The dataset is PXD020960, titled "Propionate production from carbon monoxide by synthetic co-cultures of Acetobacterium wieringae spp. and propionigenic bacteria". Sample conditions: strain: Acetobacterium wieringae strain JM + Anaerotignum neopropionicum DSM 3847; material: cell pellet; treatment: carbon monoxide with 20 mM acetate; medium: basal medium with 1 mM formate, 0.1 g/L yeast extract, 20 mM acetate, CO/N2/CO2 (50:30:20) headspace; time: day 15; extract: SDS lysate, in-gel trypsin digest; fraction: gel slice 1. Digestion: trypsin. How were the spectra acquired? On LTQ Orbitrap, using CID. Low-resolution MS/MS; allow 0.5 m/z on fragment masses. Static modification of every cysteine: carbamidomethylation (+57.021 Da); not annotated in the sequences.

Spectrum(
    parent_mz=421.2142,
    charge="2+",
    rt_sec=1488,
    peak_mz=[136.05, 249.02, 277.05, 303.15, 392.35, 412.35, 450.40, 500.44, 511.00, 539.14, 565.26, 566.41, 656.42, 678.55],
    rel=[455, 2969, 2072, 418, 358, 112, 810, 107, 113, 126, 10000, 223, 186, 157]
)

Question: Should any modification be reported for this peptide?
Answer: No, none.

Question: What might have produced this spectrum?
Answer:
1. YIDFGAR - 99%

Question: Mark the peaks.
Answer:
m/z 303.15: y3
m/z 450.40: y4
m/z 565.26: y5
m/z 277.05: b2
m/z 392.35: b3
m/z 539.14: b4
m/z 249.02: a2
m/z 566.41: y5 isotope

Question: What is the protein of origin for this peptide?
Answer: Endo-1,4-beta-xylanase A (xynA1_11, A0A136WAY2, Anaerotignum neopropionicum), residues 1002 to 1008.

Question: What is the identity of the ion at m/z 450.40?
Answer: Peak at m/z 450.40, assigned y4: the last 4 residues (FGAR), charge 1+.

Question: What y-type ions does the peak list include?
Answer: y3, y4 and y5.

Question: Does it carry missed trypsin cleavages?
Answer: Missed cleavages: none.